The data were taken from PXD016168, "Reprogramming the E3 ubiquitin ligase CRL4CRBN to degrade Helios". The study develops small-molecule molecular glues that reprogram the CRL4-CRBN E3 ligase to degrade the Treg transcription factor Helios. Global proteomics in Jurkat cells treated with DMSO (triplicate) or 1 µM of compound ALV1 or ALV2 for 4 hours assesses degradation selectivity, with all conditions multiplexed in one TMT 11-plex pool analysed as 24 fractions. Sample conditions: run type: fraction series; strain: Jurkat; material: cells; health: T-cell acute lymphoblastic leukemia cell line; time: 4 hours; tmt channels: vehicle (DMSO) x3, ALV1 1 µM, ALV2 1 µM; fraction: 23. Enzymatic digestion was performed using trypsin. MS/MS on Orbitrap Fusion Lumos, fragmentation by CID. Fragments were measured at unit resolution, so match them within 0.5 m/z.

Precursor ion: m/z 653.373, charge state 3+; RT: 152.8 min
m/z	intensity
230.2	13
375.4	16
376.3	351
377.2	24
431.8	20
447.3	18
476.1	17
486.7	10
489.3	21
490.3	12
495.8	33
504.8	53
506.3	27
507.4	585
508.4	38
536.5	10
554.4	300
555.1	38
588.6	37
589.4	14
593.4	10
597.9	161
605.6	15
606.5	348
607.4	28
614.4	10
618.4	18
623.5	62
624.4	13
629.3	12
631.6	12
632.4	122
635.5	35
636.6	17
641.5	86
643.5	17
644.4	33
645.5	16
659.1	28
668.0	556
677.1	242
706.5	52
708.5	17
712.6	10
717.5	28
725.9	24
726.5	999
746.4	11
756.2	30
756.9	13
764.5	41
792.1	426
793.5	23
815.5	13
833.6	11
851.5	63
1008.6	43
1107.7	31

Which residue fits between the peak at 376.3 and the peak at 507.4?
The gap comes to 131.1. The residue that fits is methionine (M), residue mass 131.0.

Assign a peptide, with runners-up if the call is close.
(tmt)-LYSISSQVSSAVMK(tmt)
Match confidence: confident, 99%

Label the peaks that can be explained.
m/z 376.3: y1
m/z 377.2: y1+i
m/z 495.8: b7-H2O(2+)
m/z 504.8: b7(2+)
m/z 506.3: b2
m/z 507.4: y2
m/z 508.4: y2+i
m/z 554.4: b8(2+)
m/z 597.9: b9(2+)
m/z 606.5: y3
m/z 607.4: y3+i
m/z 632.4: b10-H2O(2+)
m/z 641.5: b10(2+)
m/z 668.0: b11-H2O(2+)
m/z 677.1: b11(2+)
m/z 706.5: b4
m/z 717.5: b12-H2O(2+)
m/z 726.5: b12(2+)
m/z 764.5: y5
m/z 792.1: b13(2+)
m/z 793.5: b5
m/z 851.5: y6
m/z 1008.6: b7
m/z 1107.7: b8

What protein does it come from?
Pro-interleukin-16 (IL16, Q14005), residues 987 to 1000.

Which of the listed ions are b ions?
b2, b4, b5, b7, b8, b9, b10, b11, b12 and b13.

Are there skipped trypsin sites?
Missed sites: 0.